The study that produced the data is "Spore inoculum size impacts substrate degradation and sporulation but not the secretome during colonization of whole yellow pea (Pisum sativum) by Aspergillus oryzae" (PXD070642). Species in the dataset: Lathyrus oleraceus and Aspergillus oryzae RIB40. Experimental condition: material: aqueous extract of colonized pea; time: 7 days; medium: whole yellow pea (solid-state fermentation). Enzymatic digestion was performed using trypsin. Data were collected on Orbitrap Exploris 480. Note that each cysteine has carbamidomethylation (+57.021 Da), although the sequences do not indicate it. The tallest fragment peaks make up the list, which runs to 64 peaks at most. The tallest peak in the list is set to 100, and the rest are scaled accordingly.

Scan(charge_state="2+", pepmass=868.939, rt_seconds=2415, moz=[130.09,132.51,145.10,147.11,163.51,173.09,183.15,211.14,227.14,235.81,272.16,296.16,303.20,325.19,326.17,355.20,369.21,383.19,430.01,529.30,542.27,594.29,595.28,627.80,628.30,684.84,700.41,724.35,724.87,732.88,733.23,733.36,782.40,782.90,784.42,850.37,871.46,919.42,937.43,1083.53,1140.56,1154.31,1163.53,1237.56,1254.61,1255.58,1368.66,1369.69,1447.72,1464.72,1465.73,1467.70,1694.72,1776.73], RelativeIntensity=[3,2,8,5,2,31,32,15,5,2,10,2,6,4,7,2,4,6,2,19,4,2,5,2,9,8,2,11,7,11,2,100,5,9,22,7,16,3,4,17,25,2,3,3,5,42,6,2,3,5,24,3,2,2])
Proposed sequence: TAVPIN(deam)GPDSPGTPEGVK [very high, 98%]
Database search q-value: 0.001
Labelled peaks:
* 130.09 = y1-NH3
* 145.10 = a2
* 147.11 = y1
* 173.09 = b2
* 183.15 = internal PI-CO
* 211.14 = internal PI
* 272.16 = b3
* 303.20 = y3
* 326.17 = internal PIN(deam)
* 369.21 = b4
* 383.19 = internal PIN(deam)G
* 529.30 = y5
* 542.27 = y11²⁺
* 595.28 = internal PIN(deam)GPD
* 628.30 = y13²⁺
* 684.84 = y14²⁺
* 724.35 = y15-H2O²⁺
* 733.36 = y15²⁺
* 782.90 = y16²⁺
* 784.42 = y8
* 871.46 = y9
* 1083.53 = y11
* 1140.56 = y12
* 1237.56 = y13-H2O
* 1255.58 = y13
* 1368.66 = y14
* 1447.72 = y15-H2O
* 1465.73 = y15